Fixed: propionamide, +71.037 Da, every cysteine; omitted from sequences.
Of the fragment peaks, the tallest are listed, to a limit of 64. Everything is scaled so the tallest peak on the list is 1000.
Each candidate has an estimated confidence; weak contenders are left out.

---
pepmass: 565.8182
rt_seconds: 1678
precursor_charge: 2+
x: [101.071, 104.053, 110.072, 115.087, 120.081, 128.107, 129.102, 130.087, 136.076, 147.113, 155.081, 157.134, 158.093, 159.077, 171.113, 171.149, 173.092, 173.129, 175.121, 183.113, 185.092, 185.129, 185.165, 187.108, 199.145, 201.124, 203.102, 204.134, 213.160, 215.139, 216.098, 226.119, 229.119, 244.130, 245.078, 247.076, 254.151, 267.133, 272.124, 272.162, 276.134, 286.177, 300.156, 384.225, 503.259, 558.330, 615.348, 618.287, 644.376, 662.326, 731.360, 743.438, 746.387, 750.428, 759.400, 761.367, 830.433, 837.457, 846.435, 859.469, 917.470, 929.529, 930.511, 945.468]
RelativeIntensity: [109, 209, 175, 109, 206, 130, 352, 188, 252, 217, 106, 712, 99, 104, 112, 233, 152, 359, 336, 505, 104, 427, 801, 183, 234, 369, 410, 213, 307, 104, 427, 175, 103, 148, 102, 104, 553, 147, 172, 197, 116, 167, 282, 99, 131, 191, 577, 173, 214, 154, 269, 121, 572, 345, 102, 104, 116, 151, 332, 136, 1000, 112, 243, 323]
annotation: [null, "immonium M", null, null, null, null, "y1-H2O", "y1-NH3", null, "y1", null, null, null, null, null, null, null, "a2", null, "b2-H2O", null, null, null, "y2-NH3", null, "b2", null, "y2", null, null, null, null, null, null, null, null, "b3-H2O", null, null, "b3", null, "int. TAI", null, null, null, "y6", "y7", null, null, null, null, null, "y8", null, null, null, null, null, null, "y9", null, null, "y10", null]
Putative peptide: VTAIMGPSGIGK, probability 0.99
Modifications: none
Chemical formula: C49H87N13O15S
Share of listed intensity explained: 33%
Neutral mass: 1129.622 Da
Order not shown by the fragments: V1-T2, P7-I10
Looks chimeric with: AIDVIDEAGAR, 2+, precursor 565.30. Ions: 185.129 (b2), 300.156 (b3), 503.259 (y5), 618.287 (y6), 830.433 (y8), 945.468 (y9)

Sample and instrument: Proteins were digested with trypsin. Recorded on Q Exactive.